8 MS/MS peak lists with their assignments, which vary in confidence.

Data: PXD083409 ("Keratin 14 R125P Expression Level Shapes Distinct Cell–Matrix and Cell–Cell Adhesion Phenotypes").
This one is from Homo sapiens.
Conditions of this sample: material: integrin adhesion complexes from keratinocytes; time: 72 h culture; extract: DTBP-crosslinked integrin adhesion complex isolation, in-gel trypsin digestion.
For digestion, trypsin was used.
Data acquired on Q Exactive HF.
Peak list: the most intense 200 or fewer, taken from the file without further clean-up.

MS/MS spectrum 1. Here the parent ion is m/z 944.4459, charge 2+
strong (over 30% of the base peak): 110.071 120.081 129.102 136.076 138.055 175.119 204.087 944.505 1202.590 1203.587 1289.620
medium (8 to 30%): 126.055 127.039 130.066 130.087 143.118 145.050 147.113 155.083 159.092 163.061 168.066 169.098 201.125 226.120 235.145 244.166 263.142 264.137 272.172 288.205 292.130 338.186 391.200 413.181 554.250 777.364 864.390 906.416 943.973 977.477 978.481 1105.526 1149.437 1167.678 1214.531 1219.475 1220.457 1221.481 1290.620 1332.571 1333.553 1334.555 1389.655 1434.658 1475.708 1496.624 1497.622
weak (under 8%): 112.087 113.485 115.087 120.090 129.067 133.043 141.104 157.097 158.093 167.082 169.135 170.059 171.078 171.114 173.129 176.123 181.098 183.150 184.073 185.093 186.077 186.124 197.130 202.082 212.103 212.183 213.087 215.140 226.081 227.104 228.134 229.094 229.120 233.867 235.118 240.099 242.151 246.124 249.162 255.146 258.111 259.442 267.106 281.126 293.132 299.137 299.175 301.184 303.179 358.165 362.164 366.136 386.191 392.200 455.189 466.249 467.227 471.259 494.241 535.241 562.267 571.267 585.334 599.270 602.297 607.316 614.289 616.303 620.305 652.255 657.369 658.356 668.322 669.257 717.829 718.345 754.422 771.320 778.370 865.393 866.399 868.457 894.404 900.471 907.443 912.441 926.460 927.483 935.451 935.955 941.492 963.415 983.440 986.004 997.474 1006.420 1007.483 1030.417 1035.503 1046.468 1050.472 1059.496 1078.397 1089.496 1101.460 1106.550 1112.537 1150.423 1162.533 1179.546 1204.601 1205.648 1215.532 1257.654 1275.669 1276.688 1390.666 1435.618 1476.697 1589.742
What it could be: {"PSNNWSPQLSYFEYR": "90%"}
Precursor mass error: +9.8 ppm; Source protein: Laminin subunit gamma-2 (LAMC2, Q13753)
Ion assignments: y9 at 1202.590, immonium Y at 136.076, y1 at 175.119, y9 M+1 at 1203.587, y10 at 1289.620, immonium F at 120.081, y10 M+1 at 1290.620, y6 at 864.390, immonium W at 159.092, y7 at 977.477, y8 at 1105.526, y11 at 1475.708, b4 at 413.181, y7 M+1 at 978.481, y5 at 777.364, y2 at 338.186, b6-NH3 at 669.257, b2 at 185.093, parent-H2O++ at 935.451, y6 M+1 at 865.393, y4 at 614.289, y12 at 1589.742, a5 at 571.267, immonium R-NH3 at 112.087, a2 at 157.097, y6 M+2 at 866.399, y1-NH3 at 158.093, y3 at 467.227, parent-H2O++ M+1 at 935.955, b3-H2O at 281.126, b3 at 299.137, b5 at 599.270, b2-H2O at 167.082, y5 M+1 at 778.370, y1 M+1 at 176.123

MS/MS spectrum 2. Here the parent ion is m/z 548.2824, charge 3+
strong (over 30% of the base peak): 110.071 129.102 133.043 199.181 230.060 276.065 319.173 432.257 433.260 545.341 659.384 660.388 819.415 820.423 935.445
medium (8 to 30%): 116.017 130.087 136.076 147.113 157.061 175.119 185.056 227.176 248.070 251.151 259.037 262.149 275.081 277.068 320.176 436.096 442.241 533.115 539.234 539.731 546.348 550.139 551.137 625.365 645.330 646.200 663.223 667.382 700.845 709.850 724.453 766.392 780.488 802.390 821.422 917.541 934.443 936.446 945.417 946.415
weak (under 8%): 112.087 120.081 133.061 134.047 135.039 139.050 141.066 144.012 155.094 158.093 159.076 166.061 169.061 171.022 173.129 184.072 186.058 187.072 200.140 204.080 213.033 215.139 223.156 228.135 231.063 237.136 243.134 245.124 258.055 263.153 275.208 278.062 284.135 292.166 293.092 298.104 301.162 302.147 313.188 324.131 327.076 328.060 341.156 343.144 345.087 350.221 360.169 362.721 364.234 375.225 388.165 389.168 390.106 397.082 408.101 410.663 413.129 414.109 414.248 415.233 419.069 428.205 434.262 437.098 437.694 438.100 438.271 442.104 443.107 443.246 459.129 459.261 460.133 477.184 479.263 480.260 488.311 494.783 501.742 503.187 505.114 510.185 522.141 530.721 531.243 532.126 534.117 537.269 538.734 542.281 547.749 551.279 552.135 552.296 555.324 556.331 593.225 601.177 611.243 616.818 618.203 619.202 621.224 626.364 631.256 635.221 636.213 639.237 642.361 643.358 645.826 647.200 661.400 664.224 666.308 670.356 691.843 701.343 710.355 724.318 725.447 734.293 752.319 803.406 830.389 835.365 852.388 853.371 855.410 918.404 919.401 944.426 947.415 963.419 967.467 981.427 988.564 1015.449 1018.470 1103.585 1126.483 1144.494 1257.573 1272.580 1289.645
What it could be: {"ADHH[Oxidation]ATNGVVHLIDK": "60%", "other": "40%"}
Ion assignments: y8-NH3++ at 432.257, y1-H2O at 129.102, immonium H at 110.071, y1 at 147.113, y1-NH3 at 130.087, y5 at 625.365, y5++ at 313.188, y4 at 488.311, b9 at 919.401, y3 at 375.225, b2 at 187.072, b3 at 324.131, a2 at 159.076, b4 at 477.184, b2-H2O at 169.061, y5 M+1 at 626.364, y6++ at 362.721, b10 at 1018.470, parent-H2O+++ at 542.281, b6-H2O at 631.256

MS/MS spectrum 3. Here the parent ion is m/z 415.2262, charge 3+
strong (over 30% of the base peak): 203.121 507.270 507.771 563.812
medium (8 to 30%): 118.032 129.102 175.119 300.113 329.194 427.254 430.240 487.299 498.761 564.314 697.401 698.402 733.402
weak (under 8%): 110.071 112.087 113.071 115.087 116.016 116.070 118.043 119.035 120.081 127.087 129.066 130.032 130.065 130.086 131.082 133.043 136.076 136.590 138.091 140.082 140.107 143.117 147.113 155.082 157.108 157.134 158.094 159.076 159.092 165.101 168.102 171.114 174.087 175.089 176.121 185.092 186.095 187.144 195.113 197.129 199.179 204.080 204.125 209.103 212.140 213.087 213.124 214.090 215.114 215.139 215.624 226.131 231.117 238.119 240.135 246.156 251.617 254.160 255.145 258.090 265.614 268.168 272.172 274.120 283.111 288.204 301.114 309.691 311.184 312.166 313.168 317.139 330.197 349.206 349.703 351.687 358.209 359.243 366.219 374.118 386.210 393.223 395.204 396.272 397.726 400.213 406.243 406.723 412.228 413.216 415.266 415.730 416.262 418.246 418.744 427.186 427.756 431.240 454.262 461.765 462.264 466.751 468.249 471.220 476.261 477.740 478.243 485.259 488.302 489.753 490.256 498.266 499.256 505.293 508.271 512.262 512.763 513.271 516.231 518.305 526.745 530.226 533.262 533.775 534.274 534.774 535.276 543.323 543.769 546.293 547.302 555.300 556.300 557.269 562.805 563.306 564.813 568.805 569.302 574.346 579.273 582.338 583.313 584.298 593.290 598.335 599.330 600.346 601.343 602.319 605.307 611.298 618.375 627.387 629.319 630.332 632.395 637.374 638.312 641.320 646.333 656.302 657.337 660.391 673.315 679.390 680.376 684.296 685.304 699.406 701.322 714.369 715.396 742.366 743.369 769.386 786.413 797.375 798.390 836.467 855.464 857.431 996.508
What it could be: {"KM[Oxidation]GGRPGSLAPR selected as M+1": "75%", "other": "25%"}
Ion assignments: y7 at 697.401, y8++ at 427.254, y1 at 175.119, y7 M+1 at 698.402, y2-NH3 at 255.145, y8++ M+1 at 427.756, y6 at 600.346, y2 at 272.172, immonium R-NH3 at 112.087, y7++ at 349.206, y1-NH3 at 158.094, y8-NH3++ at 418.744, y5 at 543.323, y1-H2O at 157.108, y8-H2O++ at 418.246, y8-NH3 at 836.467, y7-NH3 at 680.376, b2-CH4SO at 212.140, y2-H2O at 254.160, y6-H2O at 582.338, b10-NH3++ at 477.740, y1 M+1 at 176.121, y2++ at 136.590, y7-H2O at 679.390, b10-NH3++ M+1 at 478.243, y7 M+2 at 699.406

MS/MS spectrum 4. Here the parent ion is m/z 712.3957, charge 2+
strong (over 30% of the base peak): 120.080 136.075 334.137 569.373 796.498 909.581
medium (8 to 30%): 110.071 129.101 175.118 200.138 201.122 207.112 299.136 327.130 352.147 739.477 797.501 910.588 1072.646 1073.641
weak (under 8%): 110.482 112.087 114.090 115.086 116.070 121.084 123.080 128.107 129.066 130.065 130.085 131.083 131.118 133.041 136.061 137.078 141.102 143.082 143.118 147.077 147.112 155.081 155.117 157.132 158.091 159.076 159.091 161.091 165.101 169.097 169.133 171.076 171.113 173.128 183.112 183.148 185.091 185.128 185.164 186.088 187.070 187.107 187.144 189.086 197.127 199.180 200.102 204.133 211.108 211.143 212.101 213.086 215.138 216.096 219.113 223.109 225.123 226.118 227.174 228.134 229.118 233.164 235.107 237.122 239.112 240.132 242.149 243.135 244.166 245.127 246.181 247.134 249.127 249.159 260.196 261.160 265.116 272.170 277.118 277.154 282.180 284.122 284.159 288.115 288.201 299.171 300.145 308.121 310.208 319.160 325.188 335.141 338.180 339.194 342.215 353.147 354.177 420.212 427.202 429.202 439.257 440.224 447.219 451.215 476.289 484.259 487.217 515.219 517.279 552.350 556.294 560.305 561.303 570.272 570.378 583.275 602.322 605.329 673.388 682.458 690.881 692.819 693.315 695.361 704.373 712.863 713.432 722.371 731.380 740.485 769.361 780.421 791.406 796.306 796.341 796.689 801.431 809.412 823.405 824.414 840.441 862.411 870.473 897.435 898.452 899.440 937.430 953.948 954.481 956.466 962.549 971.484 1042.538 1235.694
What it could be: {"STYYLGGIPIAIR": "90%"}
Precursor mass error: -7.2 ppm; Source protein: Laminin subunit alpha-3 (LAMA3, Q16787)
Ion assignments: immonium Y at 136.075, y8 at 796.498, y9 at 909.581, b3-H2O at 334.137, y5 at 569.373, y8 M+1 at 797.501, y10 at 1072.646, y1 at 175.118, y9 M+1 at 910.588, y7 at 739.477, b3 at 352.147, YY-CO internal at 299.136, y10 M+1 at 1073.641, YY internal at 327.130, y5 M+1 at 570.378, IA-CO internal at 157.132, y7 M+1 at 740.485, LGG internal at 228.134, b2-H2O at 171.076, b2 at 189.086, YL-CO internal at 249.159, immonium Y M+1 at 137.078, y5-NH3 at 552.350, PIA internal at 282.180, LG-CO internal at 143.118, IP internal at 211.143, b3-H2O M+1 at 335.141, y6 at 682.458, y2 at 288.201, LG internal at 171.113, TY-CO internal at 237.122, IA internal at 185.128, a2 at 161.091, IP-CO internal at 183.148, TY internal at 265.116, y1-NH3 at 158.091, YL internal at 277.154, y3-NH3 at 342.215, b3 M+1 at 353.147, immonium R-NH3 at 112.087

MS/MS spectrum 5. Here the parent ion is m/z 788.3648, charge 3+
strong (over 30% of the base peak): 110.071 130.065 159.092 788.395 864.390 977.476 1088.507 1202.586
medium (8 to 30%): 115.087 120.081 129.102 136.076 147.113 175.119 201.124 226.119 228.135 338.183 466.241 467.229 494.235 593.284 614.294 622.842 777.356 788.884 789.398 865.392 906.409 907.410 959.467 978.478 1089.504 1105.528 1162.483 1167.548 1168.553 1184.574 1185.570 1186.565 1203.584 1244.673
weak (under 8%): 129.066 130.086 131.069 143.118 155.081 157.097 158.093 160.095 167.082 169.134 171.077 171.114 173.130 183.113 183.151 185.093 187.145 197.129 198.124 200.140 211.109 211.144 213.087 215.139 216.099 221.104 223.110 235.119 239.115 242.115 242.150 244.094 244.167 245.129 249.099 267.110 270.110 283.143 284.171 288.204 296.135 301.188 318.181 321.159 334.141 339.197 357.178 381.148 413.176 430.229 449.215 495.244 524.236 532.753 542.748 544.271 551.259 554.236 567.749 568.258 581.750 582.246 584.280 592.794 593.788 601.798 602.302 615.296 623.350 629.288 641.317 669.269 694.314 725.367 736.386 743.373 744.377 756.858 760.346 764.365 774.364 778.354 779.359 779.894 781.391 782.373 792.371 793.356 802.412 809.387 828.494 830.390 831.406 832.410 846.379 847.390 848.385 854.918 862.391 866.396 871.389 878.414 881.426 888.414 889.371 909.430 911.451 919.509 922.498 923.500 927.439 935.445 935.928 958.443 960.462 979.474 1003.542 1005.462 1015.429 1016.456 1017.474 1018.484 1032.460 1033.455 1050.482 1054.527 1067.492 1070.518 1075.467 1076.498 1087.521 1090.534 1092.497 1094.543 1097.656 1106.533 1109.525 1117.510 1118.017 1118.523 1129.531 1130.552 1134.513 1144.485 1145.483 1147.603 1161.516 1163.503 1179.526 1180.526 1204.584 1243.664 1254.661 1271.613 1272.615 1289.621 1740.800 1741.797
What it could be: {"LNEHPSNNWS[Dehydrated]PQLSYFEYR": "90%"}
Precursor mass error: -1.7 ppm; Source protein: Laminin subunit gamma-2 (LAMC2, Q13753)
Ion assignments: immonium H at 110.071, y6 at 864.390, y7 at 977.476, immonium W at 159.092, y8-NH3 at 1088.507, y9 at 1202.586, immonium Y at 136.076, y2 at 338.183, immonium F at 120.081, b4 at 494.235, PQ internal at 226.119, y1 at 175.119, b8 at 906.409, y5 at 777.356, y9-NH3 at 1185.570, y7 M+1 at 978.478, y9-NH3++ at 593.284, y9 M+1 at 1203.584, y9-H2O at 1184.574, y6 M+1 at 865.392, y8 at 1105.528, y8-NH3 M+1 at 1089.504, a4 at 466.241, y4 at 614.294, b2 at 228.135, y3 at 467.229, LS internal at 201.124, b8 M+1 at 907.410, y9-NH3 M+1 at 1186.565, y7-H2O at 959.467, y6-H2O at 846.379, EH internal at 267.110, y9-NH3++ M+1 at 593.788, y5 M+1 at 778.354, y9++ at 601.798, y10 at 1271.613, LS-H2O internal at 183.113, b10-NH3 at 1144.485, PS internal at 185.093, y8 M+1 at 1106.533, y8-H2O at 1087.521, LS-CO internal at 173.130, b7 at 792.371, S[Dehydrated]P internal at 167.082, y4 M+1 at 615.296, b9 at 1092.497, HP internal at 235.119, y6-H2O M+1 at 847.390, y3-H2O at 449.215, y9-H2O++ at 592.794, b10 at 1161.516, y9++ M+1 at 602.302, y1-NH3 at 158.093, y9 M+2 at 1204.584, NE internal at 244.094, y7 M+2 at 979.474, b3 at 357.178, y7-H2O M+1 at 960.462, y10 M+1 at 1272.615, y6 M+2 at 866.396, b9-NH3 at 1075.467, parent-H2O+++ at 782.373, b7-H2O at 774.364, b10-NH3 M+1 at 1145.483, PQ-CO internal at 198.124, PSNN internal at 413.176, b2-NH3 at 211.109, a2 at 200.140, EH-CO internal at 239.115, PS-CO internal at 157.097, y15++ at 935.445, immonium W M+1 at 160.095, y5 M+2 at 779.359, EH-H2O internal at 249.099, NE-CO internal at 216.099, y2-NH3 at 321.159, a8 at 878.414, QL internal at 242.150, y6-H2O M+2 at 848.385, y8-H2O++ at 544.271

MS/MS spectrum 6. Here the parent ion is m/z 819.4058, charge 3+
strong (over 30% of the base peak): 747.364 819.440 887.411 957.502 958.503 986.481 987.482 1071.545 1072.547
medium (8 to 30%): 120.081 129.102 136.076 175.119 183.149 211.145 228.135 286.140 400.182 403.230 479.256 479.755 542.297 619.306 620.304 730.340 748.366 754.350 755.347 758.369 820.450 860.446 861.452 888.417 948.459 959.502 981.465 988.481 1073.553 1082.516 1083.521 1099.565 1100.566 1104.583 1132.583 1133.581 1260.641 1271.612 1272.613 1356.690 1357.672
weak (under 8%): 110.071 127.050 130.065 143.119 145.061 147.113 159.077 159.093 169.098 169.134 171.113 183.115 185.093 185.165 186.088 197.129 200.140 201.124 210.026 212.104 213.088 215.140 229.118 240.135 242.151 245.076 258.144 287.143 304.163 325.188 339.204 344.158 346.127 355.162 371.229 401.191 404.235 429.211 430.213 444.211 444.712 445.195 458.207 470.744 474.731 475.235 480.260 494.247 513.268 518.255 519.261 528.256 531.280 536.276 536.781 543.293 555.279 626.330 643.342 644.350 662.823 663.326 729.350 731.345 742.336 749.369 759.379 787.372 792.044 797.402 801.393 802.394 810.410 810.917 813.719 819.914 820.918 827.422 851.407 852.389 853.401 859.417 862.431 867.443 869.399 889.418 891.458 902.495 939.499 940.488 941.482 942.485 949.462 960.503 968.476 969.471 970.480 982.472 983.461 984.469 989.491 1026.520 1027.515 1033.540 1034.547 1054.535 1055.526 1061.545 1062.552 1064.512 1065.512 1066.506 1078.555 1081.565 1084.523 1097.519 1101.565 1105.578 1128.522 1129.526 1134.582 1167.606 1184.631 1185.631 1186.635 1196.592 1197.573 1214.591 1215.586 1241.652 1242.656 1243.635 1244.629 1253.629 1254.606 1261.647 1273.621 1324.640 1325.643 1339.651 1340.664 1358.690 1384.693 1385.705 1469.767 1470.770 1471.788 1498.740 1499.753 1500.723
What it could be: {"KANDITDEVLDGLNPIQTDVER selected as M+1": "85%", "other": "15%"}
Source protein: Laminin subunit alpha-3 (LAMA3, Q16787)
Ion assignments: y8 at 957.502, y8 M+1 at 958.503, b9 at 986.481, y6 at 747.364, y9 at 1071.545, b9 M+1 at 987.482, y9 M+1 at 1072.547, b8 at 887.411, y6 M+1 at 748.366, b12 M+1 at 1272.613, y8 M+2 at 959.502, PI-CO internal at 183.149, y1 at 175.119, y5 at 619.306, b10 M+1 at 1100.566, b10 at 1099.565, y8++ at 479.256, b8 M+1 at 888.417, b12 at 1271.612, y7 at 860.446, y8++ M+1 at 479.755, b7 at 758.369, y6-NH3 at 730.340, y3 at 403.230, DGLN internal at 400.182, y9 M+2 at 1073.553, y12 at 1356.690, y7 M+1 at 861.452, LDG internal at 286.140, PI internal at 211.145, b9 M+2 at 988.481, LN internal at 228.135, y5 M+1 at 620.304, b5 at 542.297, b12 M+2 at 1273.621, b10 M+2 at 1101.565, y6-H2O at 729.350, b13 M+1 at 1385.705, y6 M+2 at 749.369, b9-H2O M+1 at 969.471, b2-NH3 at 183.115, y13 M+1 at 1470.770, y4 at 518.255, b8++ at 444.211, b14 M+1 at 1499.753, y10 M+1 at 1185.631, b8 M+2 at 889.418, y9++ M+1 at 536.781, y10 at 1184.631, PIQ internal at 339.204, GL-CO internal at 143.119, y8-NH3++ at 470.744, b9-H2O at 968.476, y4 M+1 at 519.261, b13 at 1384.693, y2 at 304.163, b11 at 1214.591, y8 M+3 at 960.503, LNP internal at 325.188, b6 at 643.342, IT-H2O internal at 197.129, y6-NH3 M+1 at 731.345, IT internal at 215.140, b4 at 429.211, y11 M+1 at 1242.656, b11-H2O at 1196.592, b8-H2O at 869.399, NP internal at 212.104, b6 M+1 at 644.350, y8++ M+2 at 480.260, LDG internal M+1 at 287.143, b9-H2O M+2 at 970.480, IQ internal at 242.151, y11 at 1241.652, GL internal at 171.113, AN internal at 186.088, DI-CO internal at 201.124, y12-NH3 M+1 at 1340.664, y8-H2O at 939.499, y12-NH3 at 1339.651, DI internal at 229.118, b14 at 1498.740, PIQTD internal at 555.279, b8++ M+1 at 444.712, b2 at 200.140, y10 M+2 at 1186.635, b11 M+1 at 1215.586, b9 M+3 at 989.491, y9++ at 536.276, y3 M+1 at 404.235, y13 at 1469.767, a8 at 859.417, TDE internal at 346.127, DE internal at 245.076, DITD internal at 445.195, b11-NH3 at 1197.573, y10-NH3 at 1167.606

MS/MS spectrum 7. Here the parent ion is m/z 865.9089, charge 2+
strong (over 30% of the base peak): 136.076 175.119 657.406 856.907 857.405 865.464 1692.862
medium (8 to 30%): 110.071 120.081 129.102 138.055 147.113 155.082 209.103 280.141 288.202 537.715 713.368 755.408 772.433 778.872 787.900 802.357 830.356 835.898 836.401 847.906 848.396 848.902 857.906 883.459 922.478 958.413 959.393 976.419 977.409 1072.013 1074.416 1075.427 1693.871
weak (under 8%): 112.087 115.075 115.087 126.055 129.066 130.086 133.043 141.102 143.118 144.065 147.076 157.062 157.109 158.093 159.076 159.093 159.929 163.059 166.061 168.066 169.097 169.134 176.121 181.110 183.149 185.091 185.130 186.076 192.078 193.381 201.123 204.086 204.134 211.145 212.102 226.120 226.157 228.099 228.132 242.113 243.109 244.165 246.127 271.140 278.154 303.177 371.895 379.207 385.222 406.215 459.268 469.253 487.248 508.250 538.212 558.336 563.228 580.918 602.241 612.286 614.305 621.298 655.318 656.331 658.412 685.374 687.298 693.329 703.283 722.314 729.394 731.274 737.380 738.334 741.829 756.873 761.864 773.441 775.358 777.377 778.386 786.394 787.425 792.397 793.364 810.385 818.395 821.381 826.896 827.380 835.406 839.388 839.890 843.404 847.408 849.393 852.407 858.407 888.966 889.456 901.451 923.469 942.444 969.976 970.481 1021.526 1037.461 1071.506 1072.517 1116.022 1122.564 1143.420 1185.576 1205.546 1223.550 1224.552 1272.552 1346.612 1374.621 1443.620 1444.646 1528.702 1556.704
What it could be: {"AHAVEGQVEDVVGNLR plus a calcium ion in place of two protons (+37.947 Da), site not determined": "90%"}
Source protein: Laminin subunit beta-3 (LAMB3, Q13751)
Ion assignments: parent-H2O++ at 856.907, parent-H2O++ M+1 at 857.405, y1 at 175.119, y6 at 657.406, immonium H at 110.071, parent-H2O++ M+2 at 857.906, b2 at 209.103, y7-NH3 at 755.408, b10 at 1074.416, b3 at 280.141, y7 at 772.433, b9 at 959.393, b10 M+1 at 1075.427, y2 at 288.202, b10++ at 537.715, y5 at 558.336, y11++ at 612.286, y14++ at 761.864, b15 at 1556.704, b5 at 508.250, y3-NH3 at 385.222, y1-NH3 at 158.093, immonium R-NH3 at 112.087, b14++ at 722.314, b14 at 1443.620, a15 at 1528.702, b7 at 693.329, b4 at 379.207, a2 at 181.110, y1-H2O at 157.109, b12 at 1272.552, y4 at 459.268, b10++ M+1 at 538.212, y11-H2O at 1205.546, y15-H2O++ at 821.381, y6 M+1 at 658.412, parent-H2O++ M+3 at 858.407, b8 at 792.397, y7 M+1 at 773.441, QV internal at 228.132, y1 M+1 at 176.121, VGN internal at 271.140

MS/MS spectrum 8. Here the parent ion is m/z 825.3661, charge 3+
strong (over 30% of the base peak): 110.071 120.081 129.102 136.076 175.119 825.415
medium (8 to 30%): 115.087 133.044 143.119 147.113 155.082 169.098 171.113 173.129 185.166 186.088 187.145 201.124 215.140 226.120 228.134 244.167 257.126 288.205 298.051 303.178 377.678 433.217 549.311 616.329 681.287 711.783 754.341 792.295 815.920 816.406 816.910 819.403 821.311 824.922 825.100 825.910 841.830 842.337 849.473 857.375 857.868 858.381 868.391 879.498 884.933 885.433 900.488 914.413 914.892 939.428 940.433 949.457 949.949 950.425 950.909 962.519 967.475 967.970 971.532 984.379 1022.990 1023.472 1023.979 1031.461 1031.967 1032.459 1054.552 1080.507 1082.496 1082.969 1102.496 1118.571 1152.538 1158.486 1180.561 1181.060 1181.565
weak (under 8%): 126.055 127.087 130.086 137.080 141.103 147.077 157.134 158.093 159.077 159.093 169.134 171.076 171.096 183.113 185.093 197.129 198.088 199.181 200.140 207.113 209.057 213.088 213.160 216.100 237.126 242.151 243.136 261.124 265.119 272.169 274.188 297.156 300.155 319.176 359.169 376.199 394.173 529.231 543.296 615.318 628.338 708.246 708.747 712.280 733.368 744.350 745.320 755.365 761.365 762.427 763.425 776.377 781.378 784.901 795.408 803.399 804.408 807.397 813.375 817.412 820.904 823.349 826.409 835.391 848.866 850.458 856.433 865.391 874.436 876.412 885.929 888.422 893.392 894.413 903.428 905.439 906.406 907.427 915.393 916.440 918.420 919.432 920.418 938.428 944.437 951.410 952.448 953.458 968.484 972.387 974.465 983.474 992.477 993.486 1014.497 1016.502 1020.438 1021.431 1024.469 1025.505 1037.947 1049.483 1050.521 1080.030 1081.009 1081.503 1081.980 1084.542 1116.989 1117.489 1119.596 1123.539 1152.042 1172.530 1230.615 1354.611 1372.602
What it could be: {"C[Carbamidomethyl]DLC[Carbamidomethyl]KPGFTGLTYANPQGC[Carbamidomethyl]HR with a sodium ion in place of a proton (+21.982 Da) (unlocalised)": "40%", "other": "60%"}
Ion assignments: immonium Y at 136.076, immonium F at 120.081, y1 at 175.119, immonium H at 110.071, y6 at 754.341, y18-H2O++ at 1023.472, y7 at 868.391, y6++ at 377.678, y8 at 939.428, y8 M+1 at 940.433, y19-NH3++ at 1080.507, y18-H2O++ M+1 at 1023.979, b2 at 298.051, b10 at 1158.486, y9 at 1102.496, a1 at 133.044, b19++ at 1081.980, y1-NH3 at 158.093, y19-NH3++ M+1 at 1081.009, y4++ at 265.119, y19-H2O++ at 1080.030, immonium Y M+1 at 137.080, y19-NH3++ M+2 at 1081.503, b12 at 1372.602, b12-H2O at 1354.611, y16++ at 888.422, y4 at 529.231